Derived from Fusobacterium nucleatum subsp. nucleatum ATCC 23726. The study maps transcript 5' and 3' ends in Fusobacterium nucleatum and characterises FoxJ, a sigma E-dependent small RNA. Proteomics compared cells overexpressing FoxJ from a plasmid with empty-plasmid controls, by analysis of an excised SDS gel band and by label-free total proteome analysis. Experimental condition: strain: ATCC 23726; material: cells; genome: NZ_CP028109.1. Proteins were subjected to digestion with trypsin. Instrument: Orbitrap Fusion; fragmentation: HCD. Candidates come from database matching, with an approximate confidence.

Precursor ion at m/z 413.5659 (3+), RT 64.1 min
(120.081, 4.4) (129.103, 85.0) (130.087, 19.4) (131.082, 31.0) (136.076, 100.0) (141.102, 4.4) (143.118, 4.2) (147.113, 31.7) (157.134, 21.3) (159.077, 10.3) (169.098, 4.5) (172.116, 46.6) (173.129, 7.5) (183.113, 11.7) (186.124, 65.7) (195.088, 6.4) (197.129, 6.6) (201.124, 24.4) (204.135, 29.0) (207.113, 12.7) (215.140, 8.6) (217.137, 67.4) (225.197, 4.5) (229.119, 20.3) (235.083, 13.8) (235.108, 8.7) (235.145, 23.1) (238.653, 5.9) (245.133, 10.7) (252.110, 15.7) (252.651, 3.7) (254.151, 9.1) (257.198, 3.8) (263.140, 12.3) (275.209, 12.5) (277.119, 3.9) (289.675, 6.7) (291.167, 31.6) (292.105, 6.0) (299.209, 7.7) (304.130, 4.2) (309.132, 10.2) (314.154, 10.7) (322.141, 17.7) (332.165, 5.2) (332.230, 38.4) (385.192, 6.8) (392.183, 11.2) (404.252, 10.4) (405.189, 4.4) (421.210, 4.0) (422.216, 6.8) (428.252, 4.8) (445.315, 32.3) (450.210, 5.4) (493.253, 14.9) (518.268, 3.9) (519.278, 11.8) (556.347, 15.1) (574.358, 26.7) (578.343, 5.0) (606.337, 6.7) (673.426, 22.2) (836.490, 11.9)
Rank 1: MLSAYVEIGKK [possible, 50%]; else MLSAYVELGKK [possible, 50%]
Neutral mass: 1237.676 Da
Peak annotations for the leading candidate:
(120.081, 4.4) [?] (129.103, 85.0) [y1-H2O] (130.087, 19.4) [y1-NH3] (131.082, 31.0) [?] (136.076, 100.0) [imm Y] (141.102, 4.4) [?] (143.118, 4.2) [?] (147.113, 31.7) [y1] (157.134, 21.3) [?] (159.077, 10.3) [?] (169.098, 4.5) [?] (172.116, 46.6) [?] (173.129, 7.5) [?] (183.113, 11.7) [?] (186.124, 65.7) [?] (195.088, 6.4) [?] (197.129, 6.6) [?] (201.124, 24.4) [?] (204.135, 29.0) [?] (207.113, 12.7) [?] (215.140, 8.6) [?] (217.137, 67.4) [a2] (225.197, 4.5) [?] (229.119, 20.3) [?] (235.083, 13.8) [?] (235.108, 8.7) [?] (235.145, 23.1) [?] (238.653, 5.9) [?] (245.133, 10.7) [b2] (252.110, 15.7) [?] (252.651, 3.7) [?] (254.151, 9.1) [?] (257.198, 3.8) [y2-H2O] (263.140, 12.3) [?] (275.209, 12.5) [y2] (277.119, 3.9) [?] (289.675, 6.7) [?] (291.167, 31.6) [?] (292.105, 6.0) [?] (299.209, 7.7) [internal-IGK] (304.130, 4.2) [internal-SAY-H2O] (309.132, 10.2) [?] (314.154, 10.7) [b3-H2O] (322.141, 17.7) [internal-SAY] (332.165, 5.2) [b3] (332.230, 38.4) [y3] (385.192, 6.8) [b4-H2O] (392.183, 11.2) [internal-YVE] (404.252, 10.4) [?] (405.189, 4.4) [?] (421.210, 4.0) [internal-SAYV] (422.216, 6.8) [?] (428.252, 4.8) [internal-EIGK] (445.315, 32.3) [y4] (450.210, 5.4) [?] (493.253, 14.9) [?] (518.268, 3.9) [?] (519.278, 11.8) [?] (556.347, 15.1) [y5-H2O] (574.358, 26.7) [y5] (578.343, 5.0) [?] (606.337, 6.7) [?] (673.426, 22.2) [y6] (836.490, 11.9) [y7]
Likely interfering peptide: AINHGLIDLSGK/3 at m/z 413.24, with 204.14 (y2) | 291.17 (y3) | 404.25 (y4) | 493.25 (b5) | 519.28 (y5) | 606.34 (b6)